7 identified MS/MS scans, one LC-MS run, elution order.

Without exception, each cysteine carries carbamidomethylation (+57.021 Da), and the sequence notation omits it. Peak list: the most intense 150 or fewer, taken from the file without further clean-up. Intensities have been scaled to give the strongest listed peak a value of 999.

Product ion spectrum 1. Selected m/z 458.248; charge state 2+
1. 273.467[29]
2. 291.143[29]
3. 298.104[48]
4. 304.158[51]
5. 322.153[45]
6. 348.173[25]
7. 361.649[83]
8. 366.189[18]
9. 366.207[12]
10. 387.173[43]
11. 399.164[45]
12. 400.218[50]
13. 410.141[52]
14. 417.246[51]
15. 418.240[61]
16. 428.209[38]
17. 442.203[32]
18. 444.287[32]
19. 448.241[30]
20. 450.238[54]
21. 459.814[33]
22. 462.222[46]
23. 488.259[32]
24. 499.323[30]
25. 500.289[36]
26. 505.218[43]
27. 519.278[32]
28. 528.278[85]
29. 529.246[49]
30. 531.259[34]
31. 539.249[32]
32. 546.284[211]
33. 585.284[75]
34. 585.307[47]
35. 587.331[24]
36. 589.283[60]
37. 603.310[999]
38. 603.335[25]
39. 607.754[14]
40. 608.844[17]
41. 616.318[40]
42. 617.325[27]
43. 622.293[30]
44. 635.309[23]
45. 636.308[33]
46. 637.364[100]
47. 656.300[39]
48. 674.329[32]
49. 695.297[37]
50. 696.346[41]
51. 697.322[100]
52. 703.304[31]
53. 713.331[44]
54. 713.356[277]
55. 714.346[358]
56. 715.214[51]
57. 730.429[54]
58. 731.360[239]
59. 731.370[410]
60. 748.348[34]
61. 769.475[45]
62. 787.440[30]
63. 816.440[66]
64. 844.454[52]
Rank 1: ALQGELER [99%]
Chemical formula: C38H66N12O14; Theoretical neutral mass: 914.4821 Da; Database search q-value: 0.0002
Marked peaks:
304.158: y2+
417.246: y3+
546.284: y4+
603.310: y5+
731.370: y6+
366.189: y6++
844.454: y7+
400.218: y3-NH3+
528.278: y4-H2O+
585.307: y5-H2O+
713.356: y6-H2O+
714.346: y6-NH3+

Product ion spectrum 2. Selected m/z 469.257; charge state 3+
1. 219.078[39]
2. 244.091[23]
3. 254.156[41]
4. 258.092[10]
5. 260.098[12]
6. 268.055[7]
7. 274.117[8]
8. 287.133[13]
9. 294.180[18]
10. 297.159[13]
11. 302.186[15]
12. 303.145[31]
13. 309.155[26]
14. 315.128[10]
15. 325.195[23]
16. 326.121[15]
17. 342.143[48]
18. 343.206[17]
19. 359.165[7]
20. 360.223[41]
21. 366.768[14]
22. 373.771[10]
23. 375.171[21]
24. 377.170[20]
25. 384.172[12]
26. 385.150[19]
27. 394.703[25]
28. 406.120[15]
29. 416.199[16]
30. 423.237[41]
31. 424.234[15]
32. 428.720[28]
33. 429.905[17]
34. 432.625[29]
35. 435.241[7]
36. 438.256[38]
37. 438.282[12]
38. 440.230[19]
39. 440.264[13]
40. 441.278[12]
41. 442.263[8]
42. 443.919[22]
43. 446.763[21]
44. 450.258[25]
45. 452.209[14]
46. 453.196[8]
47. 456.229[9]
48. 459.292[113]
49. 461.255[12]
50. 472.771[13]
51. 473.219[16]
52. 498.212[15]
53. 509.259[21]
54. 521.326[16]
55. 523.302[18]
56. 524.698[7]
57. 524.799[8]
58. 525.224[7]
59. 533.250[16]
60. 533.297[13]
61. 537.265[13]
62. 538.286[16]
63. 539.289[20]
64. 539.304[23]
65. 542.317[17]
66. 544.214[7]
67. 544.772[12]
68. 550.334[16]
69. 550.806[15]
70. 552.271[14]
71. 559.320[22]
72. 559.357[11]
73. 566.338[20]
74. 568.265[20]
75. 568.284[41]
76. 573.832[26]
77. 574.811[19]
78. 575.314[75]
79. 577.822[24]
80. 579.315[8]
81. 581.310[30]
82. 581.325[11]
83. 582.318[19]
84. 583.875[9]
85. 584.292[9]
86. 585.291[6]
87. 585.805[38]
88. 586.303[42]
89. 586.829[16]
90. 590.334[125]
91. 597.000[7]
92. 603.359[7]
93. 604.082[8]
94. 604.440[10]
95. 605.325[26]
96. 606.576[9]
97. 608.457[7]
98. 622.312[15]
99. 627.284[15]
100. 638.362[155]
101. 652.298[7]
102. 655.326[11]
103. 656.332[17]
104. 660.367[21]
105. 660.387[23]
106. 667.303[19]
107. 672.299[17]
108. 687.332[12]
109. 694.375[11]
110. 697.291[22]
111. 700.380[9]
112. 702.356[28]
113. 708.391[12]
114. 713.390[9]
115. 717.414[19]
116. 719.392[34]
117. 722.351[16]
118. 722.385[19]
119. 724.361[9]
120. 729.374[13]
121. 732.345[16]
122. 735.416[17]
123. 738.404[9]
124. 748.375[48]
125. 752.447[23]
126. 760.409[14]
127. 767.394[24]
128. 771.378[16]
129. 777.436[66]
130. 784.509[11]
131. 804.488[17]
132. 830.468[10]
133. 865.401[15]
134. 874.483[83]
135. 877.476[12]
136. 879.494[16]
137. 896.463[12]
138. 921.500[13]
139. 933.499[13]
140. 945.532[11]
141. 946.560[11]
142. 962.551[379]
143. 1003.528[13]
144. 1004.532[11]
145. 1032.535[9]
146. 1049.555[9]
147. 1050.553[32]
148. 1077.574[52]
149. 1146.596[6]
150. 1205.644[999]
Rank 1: SLGADAPRPTPPAR [99%]
Chemical formula: C60H100N20O19; Theoretical neutral mass: 1404.7474 Da; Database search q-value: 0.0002
Marked peaks:
343.206: y3+
440.264: y4+
638.362: y6+
962.551: y9+
1077.574: y10+
539.289: y10++
574.811: y11++
1205.644: y12+
325.195: y3-H2O+
423.237: y4-NH3+
523.302: y5-H2O+
777.436: y7-NH3+
874.483: y8-NH3+
945.532: y9-NH3+
472.771: y9-H2O++
244.091: int(GAD)
315.128: int(GADA)

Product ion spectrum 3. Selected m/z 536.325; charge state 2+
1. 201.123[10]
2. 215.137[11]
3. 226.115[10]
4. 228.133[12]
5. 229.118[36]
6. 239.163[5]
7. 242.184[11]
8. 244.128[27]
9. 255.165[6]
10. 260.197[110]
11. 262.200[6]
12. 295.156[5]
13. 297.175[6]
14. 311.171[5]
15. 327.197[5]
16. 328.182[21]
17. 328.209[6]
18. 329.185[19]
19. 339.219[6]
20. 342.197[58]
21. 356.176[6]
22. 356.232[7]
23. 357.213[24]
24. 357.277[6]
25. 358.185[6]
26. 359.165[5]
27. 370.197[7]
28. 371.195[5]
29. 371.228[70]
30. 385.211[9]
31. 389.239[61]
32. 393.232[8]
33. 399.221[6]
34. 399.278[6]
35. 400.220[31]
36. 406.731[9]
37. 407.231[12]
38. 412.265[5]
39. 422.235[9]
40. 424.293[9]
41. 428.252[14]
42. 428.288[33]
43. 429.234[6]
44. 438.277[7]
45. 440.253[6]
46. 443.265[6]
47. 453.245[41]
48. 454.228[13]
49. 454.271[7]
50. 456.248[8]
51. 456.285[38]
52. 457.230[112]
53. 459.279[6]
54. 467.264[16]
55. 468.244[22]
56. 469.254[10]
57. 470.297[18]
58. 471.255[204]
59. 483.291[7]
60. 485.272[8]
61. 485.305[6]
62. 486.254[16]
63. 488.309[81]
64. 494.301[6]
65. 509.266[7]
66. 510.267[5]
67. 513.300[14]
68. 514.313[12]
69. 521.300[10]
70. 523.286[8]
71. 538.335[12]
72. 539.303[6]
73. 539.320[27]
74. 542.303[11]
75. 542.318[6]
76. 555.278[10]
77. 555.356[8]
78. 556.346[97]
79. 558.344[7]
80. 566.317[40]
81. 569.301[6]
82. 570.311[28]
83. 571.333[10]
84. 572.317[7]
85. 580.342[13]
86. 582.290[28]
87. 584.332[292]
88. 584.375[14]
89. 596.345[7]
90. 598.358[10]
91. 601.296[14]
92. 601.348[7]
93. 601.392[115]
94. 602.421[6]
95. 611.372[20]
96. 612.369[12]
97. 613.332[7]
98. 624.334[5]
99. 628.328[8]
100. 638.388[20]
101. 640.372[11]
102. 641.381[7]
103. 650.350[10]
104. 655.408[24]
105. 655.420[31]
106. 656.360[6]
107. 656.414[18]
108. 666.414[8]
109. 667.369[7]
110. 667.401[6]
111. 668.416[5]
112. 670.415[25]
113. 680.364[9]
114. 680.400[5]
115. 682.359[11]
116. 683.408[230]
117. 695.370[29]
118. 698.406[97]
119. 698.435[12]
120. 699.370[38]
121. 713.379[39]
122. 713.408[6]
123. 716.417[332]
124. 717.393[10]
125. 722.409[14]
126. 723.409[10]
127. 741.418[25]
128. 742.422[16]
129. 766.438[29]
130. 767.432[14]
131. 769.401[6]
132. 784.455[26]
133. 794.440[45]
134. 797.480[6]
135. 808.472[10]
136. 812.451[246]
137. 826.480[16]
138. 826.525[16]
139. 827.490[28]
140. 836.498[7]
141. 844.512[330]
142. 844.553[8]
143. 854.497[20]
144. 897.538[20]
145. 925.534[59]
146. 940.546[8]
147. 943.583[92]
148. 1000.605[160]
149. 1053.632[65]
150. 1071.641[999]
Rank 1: AGVKDIVEIK [99%]
Chemical formula: C48H86N12O15; Theoretical neutral mass: 1070.6336 Da; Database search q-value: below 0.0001
Marked peaks:
260.197: y2+
389.239: y3+
488.309: y4+
601.392: y5+
716.417: y6+
844.512: y7+
943.583: y8+
1000.605: y9+
228.133: b3+
356.232: b4+
471.255: b5+
683.408: b7+
812.451: b8+
406.731: b8++
925.534: b9+
242.184: y2-H2O+
371.228: y3-H2O+
470.297: y4-H2O+
698.406: y6-H2O+
827.490: y7-NH3+
453.245: b5-H2O+
454.228: b5-NH3+
794.440: b8-H2O+
784.455: a8+
897.538: a9+
1071.641: parent+
201.123: int(DI-CO)
229.118: int(DI)
244.128: int(KD)
357.213: int(KDI)
400.220: int(GVKD)
457.230: int(DIVE)

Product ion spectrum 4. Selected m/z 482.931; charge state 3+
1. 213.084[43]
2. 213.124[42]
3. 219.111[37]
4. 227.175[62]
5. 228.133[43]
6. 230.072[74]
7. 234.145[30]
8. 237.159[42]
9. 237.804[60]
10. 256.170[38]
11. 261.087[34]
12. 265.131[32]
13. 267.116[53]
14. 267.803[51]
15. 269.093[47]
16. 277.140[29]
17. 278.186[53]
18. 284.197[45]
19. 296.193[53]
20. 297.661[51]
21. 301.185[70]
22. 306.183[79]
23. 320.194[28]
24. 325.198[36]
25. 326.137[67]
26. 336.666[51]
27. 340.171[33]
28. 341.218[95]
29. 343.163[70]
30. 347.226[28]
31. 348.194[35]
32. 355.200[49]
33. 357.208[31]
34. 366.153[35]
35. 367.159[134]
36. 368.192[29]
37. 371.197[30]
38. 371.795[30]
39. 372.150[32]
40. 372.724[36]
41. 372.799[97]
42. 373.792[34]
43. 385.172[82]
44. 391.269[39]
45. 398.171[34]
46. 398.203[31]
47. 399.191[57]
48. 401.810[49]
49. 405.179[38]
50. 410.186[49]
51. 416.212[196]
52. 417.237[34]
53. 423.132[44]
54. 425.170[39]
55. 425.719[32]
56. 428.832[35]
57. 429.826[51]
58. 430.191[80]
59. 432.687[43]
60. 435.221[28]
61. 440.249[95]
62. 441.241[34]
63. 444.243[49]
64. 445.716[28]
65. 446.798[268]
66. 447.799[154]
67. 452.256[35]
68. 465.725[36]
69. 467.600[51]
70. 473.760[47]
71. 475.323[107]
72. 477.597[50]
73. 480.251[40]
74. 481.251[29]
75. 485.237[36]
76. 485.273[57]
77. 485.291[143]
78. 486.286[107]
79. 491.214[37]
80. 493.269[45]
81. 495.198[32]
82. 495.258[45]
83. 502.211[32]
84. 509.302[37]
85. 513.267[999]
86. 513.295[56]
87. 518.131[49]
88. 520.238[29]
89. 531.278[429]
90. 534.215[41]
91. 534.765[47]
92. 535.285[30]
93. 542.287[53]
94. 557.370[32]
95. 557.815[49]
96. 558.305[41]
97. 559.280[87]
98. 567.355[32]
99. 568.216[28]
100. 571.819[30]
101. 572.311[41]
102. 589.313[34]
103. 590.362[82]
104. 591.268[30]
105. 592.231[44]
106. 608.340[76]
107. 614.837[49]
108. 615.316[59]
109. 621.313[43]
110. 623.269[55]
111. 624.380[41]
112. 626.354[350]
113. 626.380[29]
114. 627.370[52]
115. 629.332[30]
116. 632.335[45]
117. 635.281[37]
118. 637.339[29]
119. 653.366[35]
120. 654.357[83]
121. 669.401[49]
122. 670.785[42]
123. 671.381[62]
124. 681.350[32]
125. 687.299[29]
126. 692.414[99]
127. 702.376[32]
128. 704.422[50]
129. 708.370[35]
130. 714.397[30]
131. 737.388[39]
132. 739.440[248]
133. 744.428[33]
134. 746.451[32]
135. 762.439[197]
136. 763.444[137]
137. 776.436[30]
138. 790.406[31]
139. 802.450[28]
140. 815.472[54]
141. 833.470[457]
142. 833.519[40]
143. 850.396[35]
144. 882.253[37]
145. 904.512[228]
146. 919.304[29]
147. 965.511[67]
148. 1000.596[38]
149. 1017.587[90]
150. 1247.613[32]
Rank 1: SINDIAAATDKLSK [90%]
Chemical formula: C61H107N17O23; Theoretical neutral mass: 1445.7726 Da; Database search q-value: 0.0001
Marked peaks:
234.145: y2+
347.226: y3+
475.323: y4+
590.362: y5+
762.439: y7+
833.470: y8+
417.237: y8++
904.512: y9+
1017.587: y10+
509.302: y10++
430.191: b4+
744.428: y7-H2O+
815.472: y8-H2O+
444.243: y9-NH3++
557.815: y11-H2O++
558.305: y11-NH3++
614.837: y12-H2O++
615.316: y12-NH3++
671.381: y13-H2O++
763.444: y7+ M+1

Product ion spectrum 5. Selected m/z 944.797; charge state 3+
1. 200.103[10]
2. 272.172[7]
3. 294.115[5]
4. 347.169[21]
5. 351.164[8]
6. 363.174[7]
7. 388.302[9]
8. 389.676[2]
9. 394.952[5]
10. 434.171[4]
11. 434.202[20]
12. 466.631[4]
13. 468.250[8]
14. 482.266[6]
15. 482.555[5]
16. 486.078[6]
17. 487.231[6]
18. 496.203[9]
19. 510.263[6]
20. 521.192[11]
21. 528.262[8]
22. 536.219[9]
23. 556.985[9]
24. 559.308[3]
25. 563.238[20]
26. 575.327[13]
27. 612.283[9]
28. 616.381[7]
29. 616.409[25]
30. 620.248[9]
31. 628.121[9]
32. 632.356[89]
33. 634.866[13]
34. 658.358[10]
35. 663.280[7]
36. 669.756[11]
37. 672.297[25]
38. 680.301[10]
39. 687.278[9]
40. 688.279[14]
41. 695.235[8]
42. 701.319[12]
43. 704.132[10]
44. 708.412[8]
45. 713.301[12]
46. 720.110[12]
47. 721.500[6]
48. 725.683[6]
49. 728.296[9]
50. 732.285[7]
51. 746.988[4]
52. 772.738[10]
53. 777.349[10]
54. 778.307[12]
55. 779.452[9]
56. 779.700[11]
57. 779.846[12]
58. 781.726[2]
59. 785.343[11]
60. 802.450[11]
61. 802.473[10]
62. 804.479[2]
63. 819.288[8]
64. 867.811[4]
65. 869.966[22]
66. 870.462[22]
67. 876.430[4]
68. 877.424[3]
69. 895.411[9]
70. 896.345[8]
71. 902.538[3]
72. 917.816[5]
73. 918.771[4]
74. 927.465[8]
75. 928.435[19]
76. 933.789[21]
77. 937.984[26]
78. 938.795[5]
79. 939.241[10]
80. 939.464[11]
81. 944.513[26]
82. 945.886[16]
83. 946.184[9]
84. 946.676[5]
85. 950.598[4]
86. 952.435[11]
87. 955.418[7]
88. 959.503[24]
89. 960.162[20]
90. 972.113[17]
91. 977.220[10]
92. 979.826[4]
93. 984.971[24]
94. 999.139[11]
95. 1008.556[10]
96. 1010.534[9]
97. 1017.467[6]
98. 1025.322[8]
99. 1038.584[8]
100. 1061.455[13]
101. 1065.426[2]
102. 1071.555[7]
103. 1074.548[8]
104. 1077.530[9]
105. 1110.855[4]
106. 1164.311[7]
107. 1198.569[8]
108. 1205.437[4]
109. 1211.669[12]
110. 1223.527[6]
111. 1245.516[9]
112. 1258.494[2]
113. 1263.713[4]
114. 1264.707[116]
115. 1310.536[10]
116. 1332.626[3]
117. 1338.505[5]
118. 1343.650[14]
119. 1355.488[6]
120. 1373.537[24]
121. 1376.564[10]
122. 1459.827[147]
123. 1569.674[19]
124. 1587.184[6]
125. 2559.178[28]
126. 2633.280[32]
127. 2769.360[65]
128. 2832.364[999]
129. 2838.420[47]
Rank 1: AQFSM[+15.9949]VYDHYDPVPQHVADEVIKK [90%]
Chemical formula: C128H190N32O39S; Theoretical neutral mass: 2831.3589 Da; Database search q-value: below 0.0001
Marked peaks:
616.409: y5+
802.473: y7+
1038.584: y9+
1263.713: y11+
632.356: y11++
1459.827: y13+
937.984: y16++
2633.280: y22+
200.103: b2+
347.169: b3+
434.202: b4+
680.301: b6+
1373.537: b11+
687.278: b11++
1569.674: b13+
785.343: b13++
1343.650: b23++
575.327: y10-NH3++
563.238: b5-H2O+
663.280: b6-NH3+
938.795: parent-H2O+++
2832.364: parent+

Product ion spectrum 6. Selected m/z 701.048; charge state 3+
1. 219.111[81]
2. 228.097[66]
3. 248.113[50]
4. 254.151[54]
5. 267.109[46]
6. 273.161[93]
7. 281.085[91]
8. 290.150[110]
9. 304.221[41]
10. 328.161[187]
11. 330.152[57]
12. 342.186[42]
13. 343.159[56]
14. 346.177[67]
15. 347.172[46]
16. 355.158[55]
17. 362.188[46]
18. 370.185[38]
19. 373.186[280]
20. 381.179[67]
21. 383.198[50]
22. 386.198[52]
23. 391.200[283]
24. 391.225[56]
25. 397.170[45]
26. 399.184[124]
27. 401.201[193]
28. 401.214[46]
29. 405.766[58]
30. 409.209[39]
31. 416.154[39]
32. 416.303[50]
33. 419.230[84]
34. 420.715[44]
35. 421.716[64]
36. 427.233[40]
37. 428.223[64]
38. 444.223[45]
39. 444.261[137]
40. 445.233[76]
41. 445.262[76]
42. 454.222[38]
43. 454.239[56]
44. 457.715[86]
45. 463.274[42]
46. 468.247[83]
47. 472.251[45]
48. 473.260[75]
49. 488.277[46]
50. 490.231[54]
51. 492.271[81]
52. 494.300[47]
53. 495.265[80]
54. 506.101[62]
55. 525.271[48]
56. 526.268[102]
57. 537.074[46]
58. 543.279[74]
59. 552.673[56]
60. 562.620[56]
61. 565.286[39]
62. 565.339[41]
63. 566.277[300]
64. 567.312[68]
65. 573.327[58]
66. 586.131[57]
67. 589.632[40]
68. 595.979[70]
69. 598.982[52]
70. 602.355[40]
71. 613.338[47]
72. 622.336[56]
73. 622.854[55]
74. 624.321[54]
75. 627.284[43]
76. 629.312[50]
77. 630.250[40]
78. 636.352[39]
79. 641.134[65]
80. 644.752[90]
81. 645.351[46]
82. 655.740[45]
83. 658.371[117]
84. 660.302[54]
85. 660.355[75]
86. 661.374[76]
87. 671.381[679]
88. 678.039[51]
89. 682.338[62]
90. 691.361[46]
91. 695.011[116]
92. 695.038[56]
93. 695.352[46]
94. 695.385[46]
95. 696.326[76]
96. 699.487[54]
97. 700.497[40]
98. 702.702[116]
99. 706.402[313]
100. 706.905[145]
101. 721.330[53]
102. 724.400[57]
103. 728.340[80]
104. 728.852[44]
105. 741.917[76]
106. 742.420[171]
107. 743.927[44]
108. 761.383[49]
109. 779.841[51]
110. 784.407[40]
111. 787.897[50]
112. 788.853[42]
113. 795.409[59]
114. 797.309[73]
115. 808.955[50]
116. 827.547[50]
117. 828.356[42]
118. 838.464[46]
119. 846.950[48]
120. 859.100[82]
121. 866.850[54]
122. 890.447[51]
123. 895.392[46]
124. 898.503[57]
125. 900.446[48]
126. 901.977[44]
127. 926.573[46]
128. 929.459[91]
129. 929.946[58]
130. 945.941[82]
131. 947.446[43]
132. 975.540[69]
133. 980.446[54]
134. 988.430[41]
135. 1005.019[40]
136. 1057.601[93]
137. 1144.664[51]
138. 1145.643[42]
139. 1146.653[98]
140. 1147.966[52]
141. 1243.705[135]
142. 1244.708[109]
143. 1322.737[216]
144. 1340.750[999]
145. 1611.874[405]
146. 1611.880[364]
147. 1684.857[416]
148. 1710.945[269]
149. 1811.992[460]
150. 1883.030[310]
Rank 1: AFATVEAAPVSDDQAVILKR [99%]
Chemical formula: C93H153N25O30; Theoretical neutral mass: 2100.1215 Da; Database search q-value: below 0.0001
Marked peaks:
416.303: y3+
827.547: y7+
1057.601: y9+
1243.705: y11+
1340.750: y12+
706.402: y13++
741.917: y14++
1611.874: y15+
1710.945: y16+
1811.992: y17+
1883.030: y18+
219.111: b2+
290.150: b3+
391.200: b4+
761.383: b8+
405.766: y7-NH3++
463.274: y8-NH3++
1322.737: y12-H2O+
373.186: b4-H2O+
472.251: b5-H2O+
695.038: parent-H2O+++
401.201: int(ATVE)
419.230: int(FATV)
706.905: y13++ M+1
1244.708: y11+ M+1

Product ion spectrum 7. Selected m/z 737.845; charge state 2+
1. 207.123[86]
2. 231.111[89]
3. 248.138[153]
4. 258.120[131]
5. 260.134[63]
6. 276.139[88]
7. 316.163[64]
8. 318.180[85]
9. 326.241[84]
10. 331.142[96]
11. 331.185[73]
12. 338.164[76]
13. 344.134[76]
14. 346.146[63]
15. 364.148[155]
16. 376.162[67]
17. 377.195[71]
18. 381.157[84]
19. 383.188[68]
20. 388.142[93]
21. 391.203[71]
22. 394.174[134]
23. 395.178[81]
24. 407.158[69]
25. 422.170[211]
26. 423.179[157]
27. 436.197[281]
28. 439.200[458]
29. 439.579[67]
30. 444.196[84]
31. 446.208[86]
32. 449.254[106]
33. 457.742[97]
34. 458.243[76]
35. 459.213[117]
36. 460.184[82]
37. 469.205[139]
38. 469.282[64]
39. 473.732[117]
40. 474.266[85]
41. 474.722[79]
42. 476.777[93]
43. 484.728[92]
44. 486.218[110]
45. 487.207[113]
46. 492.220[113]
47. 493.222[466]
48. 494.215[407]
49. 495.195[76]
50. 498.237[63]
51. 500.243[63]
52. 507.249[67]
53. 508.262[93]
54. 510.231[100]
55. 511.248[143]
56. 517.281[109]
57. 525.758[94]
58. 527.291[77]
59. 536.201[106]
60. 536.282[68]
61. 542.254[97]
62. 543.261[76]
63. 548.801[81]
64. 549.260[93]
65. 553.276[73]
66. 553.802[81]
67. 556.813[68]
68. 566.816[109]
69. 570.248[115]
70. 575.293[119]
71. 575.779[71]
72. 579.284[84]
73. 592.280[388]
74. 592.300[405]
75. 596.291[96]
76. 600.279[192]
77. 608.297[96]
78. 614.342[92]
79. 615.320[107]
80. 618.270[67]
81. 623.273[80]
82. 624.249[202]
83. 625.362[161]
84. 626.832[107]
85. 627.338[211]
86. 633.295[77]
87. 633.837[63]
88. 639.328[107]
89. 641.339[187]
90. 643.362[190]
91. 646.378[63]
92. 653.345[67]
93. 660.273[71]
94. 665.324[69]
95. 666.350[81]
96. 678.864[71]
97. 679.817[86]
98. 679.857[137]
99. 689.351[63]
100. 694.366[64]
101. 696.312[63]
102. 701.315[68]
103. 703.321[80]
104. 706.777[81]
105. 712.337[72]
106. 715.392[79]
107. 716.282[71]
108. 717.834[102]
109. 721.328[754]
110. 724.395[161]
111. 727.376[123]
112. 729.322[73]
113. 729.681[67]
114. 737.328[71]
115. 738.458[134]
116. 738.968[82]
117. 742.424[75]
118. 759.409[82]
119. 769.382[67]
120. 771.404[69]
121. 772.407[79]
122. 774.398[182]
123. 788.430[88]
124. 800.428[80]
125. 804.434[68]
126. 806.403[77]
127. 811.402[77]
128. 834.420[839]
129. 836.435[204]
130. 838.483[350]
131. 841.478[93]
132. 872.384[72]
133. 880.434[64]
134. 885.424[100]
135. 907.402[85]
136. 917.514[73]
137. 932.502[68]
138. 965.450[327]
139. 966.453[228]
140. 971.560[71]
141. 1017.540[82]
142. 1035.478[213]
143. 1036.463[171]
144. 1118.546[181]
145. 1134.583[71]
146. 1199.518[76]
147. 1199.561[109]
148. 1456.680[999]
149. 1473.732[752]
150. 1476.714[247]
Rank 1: QFYAMLEGVTCR [99%]
Chemical formula: C64H99N17O19S2; Theoretical neutral mass: 1473.6745 Da; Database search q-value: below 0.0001
Marked peaks:
436.197: y3+
592.280: y5+
721.328: y6+
834.420: y7+
965.450: y8+
1199.561: y10+
600.279: y10++
276.139: b2+
439.200: b3+
510.231: b4+
703.321: y6-H2O+
474.722: y8-NH3++
258.120: b2-H2O+
422.170: b3-NH3+
492.220: b4-H2O+
623.273: b5-H2O+
624.249: b5-NH3+
248.138: a2+
729.322: parent-NH3++
966.453: y8+ M+1

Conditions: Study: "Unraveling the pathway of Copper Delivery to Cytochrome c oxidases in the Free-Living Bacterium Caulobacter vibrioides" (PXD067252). Species: Caulobacter vibrioides NA1000. The sample: strain: NA1000; material: whole cells. Digestion of the proteins employed trypsin. The instrument used was timsTOF Pro.